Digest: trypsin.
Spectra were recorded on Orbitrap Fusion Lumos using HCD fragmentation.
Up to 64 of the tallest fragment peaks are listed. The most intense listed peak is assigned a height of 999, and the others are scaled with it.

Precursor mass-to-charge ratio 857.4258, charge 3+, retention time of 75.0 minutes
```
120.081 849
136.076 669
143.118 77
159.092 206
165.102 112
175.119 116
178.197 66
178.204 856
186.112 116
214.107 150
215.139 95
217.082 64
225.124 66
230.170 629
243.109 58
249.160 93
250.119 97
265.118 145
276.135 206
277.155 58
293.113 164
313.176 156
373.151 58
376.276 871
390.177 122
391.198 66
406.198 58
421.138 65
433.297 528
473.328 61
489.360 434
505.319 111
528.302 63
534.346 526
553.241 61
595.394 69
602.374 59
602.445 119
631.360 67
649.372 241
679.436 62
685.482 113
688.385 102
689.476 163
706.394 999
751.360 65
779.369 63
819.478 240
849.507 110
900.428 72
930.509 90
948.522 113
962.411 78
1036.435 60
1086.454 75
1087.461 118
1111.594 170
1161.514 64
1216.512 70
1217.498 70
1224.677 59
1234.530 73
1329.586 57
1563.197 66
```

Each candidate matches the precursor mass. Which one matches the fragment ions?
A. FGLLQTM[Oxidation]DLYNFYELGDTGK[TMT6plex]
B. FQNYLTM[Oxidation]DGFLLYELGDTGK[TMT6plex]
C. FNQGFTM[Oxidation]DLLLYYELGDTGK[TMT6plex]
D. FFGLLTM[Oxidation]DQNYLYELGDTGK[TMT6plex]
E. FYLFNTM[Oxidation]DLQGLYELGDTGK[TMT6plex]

Best fit: B

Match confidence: firm
Ion assignments: Imm-F 120.081, Imm-Y 136.076, int(LT) 215.139, int(DT) 217.082, whole tag 230.170, int(QN) 243.109, int(YL-CO) 249.160, int(YE-CO) 265.118, b2 276.135, int(YL) 277.155, int(YE) 293.113, b3-NH3 373.151, y1 376.276, b3 390.177, int(NYL) 391.198, int(LYE) 406.198, int(TM[Oxidation]DG) 421.138, y2 433.297, y3 534.346, b4 553.241, y4-H2O 631.360, y4 649.372, y5-H2O 688.385, y5 706.394, y6 819.478, y7-H2O 930.509, y7 948.522, b9 1086.454, y8 1111.594, y9 1224.677, b11-NH3 1329.586